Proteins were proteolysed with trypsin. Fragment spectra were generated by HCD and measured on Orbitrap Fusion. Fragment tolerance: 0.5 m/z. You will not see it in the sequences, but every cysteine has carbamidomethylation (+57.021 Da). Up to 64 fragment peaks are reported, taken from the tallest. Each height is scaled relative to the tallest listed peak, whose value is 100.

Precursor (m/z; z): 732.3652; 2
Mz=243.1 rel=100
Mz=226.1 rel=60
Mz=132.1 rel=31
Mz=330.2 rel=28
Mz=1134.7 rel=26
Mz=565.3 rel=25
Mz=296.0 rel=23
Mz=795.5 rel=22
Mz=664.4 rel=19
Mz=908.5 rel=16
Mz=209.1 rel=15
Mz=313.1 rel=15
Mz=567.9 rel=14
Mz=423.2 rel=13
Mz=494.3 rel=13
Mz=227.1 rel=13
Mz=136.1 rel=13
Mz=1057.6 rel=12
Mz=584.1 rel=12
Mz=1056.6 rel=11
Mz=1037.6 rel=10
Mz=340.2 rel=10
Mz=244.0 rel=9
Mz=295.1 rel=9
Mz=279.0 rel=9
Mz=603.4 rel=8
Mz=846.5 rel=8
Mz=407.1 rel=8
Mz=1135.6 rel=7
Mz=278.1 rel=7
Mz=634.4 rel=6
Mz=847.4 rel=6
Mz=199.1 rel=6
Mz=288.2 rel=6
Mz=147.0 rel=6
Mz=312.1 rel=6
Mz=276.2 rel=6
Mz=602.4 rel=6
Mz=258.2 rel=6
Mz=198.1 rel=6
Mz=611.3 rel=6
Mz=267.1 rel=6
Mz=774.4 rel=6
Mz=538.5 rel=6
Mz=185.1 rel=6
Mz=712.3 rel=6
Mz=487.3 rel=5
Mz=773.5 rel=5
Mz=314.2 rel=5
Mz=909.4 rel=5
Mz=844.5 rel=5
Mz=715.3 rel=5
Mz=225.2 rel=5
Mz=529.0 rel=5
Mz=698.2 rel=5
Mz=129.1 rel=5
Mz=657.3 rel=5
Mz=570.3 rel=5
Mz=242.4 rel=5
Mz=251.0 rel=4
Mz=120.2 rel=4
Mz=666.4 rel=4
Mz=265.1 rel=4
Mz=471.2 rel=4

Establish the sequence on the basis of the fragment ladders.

For precursor m/z 732.3652 and charge 2+: neutral mass 1462.716 Da.

y ions in order from the C-terminus, measured from water plus a proton (19.018):
y1 147.0: +128.0 = K/Q
y2 276.2: +129.2 = E
y3 423.2: +147.0 = F
y4 494.3: +71.1 = A
y5 565.3: +71.0 = A
y6 664.4: +99.1 = V
y7 795.5: +131.1 = M
y8 908.5: +113.0 = L/I
y9 1037.6: +129.1 = E
y10 1134.7: +97.1 = P
The last y ion falls 329.0 short of MH+, which corresponds to a gap that this step does not resolve

b ladder from the N-terminus, baseline proton = 1.007:
b2 243.1: +242.1 = possibly E + L/I, or K/Q + N (order not shown)
b3 330.2: +87.1 = S

Partial sequence: {242.1}SPELMVAAFE(K/Q). L is written for L/I.

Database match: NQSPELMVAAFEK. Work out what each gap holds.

The gap of 242.1 is NQ, calculated 242.102.
Calculated mass 1462.713 Da; observed 1462.716 Da.

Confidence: 0.99
Annotation:
120.2  immonium F
129.1  y(1)-H2O
147.0  y(1)
225.2  b(2)-H2O
226.1  b(2)-NH3
243.1  b(2)
258.2  y(2)-H2O
276.2  y(2)
312.1  b(3)-H2O
313.1  b(3)-NH3
330.2  b(3)
423.2  y(3)
494.3  y(4)
565.3  y(5)
567.9  y(10)²⁺
611.3  y(11)²⁺
664.4  y(6)
795.5  y(7)
908.5  y(8)
909.4  y(8) 13C
1037.6  y(9)
1134.7  y(10)
1135.6  y(10) 13C